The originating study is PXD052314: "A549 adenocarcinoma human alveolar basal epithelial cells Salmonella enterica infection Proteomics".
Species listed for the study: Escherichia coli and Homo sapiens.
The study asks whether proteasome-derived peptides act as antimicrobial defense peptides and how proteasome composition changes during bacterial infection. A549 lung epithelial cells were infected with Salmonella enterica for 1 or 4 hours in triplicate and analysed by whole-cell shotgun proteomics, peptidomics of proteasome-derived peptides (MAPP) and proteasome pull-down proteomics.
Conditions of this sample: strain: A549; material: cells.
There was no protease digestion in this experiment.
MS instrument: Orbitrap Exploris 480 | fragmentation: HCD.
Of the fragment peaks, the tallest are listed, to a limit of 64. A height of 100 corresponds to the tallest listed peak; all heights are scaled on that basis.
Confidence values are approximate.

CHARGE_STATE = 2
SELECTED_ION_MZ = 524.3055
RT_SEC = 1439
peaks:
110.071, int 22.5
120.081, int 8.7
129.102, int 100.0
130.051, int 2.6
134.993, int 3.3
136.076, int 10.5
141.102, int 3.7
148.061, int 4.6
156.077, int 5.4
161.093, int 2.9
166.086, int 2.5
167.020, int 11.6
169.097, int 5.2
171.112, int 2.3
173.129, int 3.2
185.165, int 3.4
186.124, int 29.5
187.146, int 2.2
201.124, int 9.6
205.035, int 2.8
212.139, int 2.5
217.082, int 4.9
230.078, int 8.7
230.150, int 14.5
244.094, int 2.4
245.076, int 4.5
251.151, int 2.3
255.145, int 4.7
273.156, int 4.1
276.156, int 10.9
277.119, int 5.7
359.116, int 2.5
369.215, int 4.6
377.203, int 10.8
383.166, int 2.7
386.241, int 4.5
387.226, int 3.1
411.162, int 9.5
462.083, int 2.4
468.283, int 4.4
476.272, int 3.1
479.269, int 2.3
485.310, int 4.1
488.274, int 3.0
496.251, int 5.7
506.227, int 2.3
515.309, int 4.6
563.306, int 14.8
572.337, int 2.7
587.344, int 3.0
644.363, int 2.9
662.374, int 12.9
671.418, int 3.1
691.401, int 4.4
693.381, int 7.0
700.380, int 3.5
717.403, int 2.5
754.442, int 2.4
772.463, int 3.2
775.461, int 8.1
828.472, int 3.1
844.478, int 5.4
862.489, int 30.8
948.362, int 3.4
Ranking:
- GKSLVSVTKE | 0.99
Modifications: none; Molecular formula: C45H82N12O16; Calculated mass: 1046.5972 Da; Mass error: -0.7 ppm; Measured neutral mass: 1046.596 Da
Assigned peaks: y1-H2O (130.05); y1 (148.06); b2-NH3 (169.10); b2 (186.12); b3-H2O (255.15); b3 (273.16); y2 (276.16); b4-NH3 (369.22); y3 (377.20); b4 (386.24); internal-SLVS (387.23); b5-NH3 (468.28); y4 (476.27); b5 (485.31); parent-H2O 2+ (515.31); y5 (563.31); b6 (572.34); y6-H2O (644.36); y6 (662.37); b7 (671.42); b8-H2O (754.44); b8 (772.46); y7 (775.46); y8-H2O (844.48); y8 (862.49)